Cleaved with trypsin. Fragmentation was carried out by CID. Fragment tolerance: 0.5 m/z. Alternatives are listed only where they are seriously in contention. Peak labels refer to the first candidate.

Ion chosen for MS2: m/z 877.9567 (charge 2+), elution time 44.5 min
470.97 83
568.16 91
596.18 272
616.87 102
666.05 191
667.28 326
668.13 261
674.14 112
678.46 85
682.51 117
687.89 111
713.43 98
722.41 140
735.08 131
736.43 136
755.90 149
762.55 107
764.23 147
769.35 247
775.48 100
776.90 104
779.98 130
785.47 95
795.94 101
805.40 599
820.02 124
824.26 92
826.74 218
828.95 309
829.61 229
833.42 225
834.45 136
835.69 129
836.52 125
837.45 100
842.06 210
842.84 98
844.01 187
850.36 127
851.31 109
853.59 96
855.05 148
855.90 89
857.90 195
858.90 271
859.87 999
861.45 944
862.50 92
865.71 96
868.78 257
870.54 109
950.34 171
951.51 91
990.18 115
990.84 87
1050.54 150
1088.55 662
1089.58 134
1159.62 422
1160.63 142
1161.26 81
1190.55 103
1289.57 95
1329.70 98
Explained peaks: 1088.55 (y10) | 805.40 (y7) | 1159.62 (y11) | 667.28 (b8) | 596.18 (b7) | 868.78 (precursor-H2O++) | 829.61 (y17++) | 950.34 (b11) | 764.23 (b9) | 1160.63 (y11 13C) | 1089.58 (y10 13C) | 1329.70 (y13) | 1289.57 (b14) | 568.16 (a7) | 951.51 (b11 13C)
Candidate sequences:
1. PEAGAAVAPADPELPPPR: probable
Elemental formula: C78H123N21O25; Calculated monoisotopic mass: 1753.8999 Da; Intensity explained: 31%; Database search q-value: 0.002; Neutral mass: 1753.899 Da; Order not fixed by the main ion series: E2-A5, A6-V7, A10-D11, P12-L14, P15-R18